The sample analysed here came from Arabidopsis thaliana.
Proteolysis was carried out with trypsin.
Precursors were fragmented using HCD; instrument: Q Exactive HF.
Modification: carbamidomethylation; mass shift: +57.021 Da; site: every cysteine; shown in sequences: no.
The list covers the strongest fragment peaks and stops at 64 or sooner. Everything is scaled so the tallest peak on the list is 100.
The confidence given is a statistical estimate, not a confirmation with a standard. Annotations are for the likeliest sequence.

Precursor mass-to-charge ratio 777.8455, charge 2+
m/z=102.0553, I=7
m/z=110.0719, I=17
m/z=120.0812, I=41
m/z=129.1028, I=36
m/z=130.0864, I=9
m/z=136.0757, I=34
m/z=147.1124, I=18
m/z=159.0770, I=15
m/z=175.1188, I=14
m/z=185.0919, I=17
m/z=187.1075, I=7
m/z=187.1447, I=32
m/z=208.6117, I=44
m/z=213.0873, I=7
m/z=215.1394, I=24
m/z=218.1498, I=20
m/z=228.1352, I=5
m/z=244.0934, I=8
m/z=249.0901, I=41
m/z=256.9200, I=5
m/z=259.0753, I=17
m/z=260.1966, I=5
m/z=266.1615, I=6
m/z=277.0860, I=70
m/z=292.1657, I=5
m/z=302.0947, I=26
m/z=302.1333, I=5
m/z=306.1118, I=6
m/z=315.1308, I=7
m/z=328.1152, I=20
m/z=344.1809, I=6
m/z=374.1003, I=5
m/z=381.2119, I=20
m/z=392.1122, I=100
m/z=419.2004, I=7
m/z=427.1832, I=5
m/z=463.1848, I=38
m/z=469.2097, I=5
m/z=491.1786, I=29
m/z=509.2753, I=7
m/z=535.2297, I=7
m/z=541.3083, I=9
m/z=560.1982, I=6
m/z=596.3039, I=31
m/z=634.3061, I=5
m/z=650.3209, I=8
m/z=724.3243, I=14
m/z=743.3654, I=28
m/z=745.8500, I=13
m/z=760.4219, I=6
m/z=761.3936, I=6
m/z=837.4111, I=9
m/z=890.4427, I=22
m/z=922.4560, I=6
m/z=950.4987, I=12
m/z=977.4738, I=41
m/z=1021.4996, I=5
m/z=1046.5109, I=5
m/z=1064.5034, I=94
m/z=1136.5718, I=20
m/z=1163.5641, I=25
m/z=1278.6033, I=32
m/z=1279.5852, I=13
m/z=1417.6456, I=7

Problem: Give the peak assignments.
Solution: 102.06 -> Imm-E, 120.08 -> Imm-F, 129.10 -> y1-H2O, 130.09 -> y1-NH3, 136.08 -> Imm-Y, 147.11 -> y1, 187.11 -> VS internal, 213.09 -> b2-CH4SO, 218.15 -> y2, 249.09 -> a2, 259.08 -> b2-H2O, 277.09 -> b2, 302.13 -> DVS internal, 328.12 -> b3-CH4SO, 374.10 -> b3-H2O, 381.21 -> y3, 392.11 -> b3, 427.18 -> b4-CH4SO, 463.18 -> a4, 469.21 -> SSFF internal, 491.18 -> b4, 509.28 -> y4, 560.20 -> b5-H2O, 596.30 -> y5, 743.37 -> y6, 890.44 -> y7, 977.47 -> y8, 1046.51 -> y9-H2O, 1064.50 -> y9, 1163.56 -> y10, 1278.60 -> y11

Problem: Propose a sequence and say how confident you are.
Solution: M(+15.99)EDVSSFFSQYAK, probability 99%

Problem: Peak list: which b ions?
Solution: b2, b3 and b4.

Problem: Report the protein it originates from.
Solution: La protein 2 (LA2, Q0V7U7), residues 128 to 140; it is shared, with other genes numbering 1.